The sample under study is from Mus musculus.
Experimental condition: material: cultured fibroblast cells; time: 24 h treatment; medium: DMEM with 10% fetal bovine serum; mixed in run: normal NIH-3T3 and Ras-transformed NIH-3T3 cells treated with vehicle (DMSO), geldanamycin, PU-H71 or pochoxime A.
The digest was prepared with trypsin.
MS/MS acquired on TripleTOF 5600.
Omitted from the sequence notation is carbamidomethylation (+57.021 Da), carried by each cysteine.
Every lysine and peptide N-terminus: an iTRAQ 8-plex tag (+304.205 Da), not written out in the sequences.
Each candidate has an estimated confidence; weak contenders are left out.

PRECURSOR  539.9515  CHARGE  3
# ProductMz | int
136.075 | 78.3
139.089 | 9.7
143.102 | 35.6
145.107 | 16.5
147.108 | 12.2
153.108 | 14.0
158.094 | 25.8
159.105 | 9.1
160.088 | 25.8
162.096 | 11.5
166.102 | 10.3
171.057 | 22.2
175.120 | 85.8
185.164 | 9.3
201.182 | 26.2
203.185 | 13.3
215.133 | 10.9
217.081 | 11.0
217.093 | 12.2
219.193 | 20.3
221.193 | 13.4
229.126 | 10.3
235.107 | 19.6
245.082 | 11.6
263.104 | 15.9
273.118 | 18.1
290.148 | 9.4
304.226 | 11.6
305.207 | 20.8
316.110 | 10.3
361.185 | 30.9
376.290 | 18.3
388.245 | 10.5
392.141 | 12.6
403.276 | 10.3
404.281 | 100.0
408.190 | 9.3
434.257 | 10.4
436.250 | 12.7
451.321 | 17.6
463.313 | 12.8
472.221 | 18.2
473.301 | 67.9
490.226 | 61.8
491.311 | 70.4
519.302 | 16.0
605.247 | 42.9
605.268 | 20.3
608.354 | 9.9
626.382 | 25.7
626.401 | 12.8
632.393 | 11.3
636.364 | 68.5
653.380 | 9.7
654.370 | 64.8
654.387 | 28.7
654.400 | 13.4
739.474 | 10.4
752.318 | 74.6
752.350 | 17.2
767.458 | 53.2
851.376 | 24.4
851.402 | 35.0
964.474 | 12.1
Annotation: [(175.120, "y1 +R"), (290.148, "y2 +D"), (361.185, "y3 +A"), (490.226, "y4 +E"), (605.247, "y5 +D"), (752.318, "y6 +F"), (851.402, "y7 +V"), (964.474, "y8 +L"), (404.281, "b1 +V"), (491.311, "b2 +S"), (654.370, "b3 +Y"), (767.458, "b4 +L"), (158.094, "y1-NH3"), (273.118, "y2-NH3"), (472.221, "y4-H2O"), (473.301, "b2-H2O"), (636.364, "b3-H2O"), (376.290, "a1"), (463.313, "a2"), (626.382, "a3"), (235.107, "int FD-CO"), (263.104, "int FD"), (136.075, "Y immonium")]
Rank 1: VSYLVFDEADR (confidence 99%)
Formula: C66[13C]7H112N17[15N]O23
Error: -1.6 ppm
Cleavages seen: 10 of 10
Protein match: ATP-dependent RNA helicase DDX42 (Ddx42, Q810A7)
Location: 401-411
Organism: Mus musculus
Precursor neutral mass: 1616.833 Da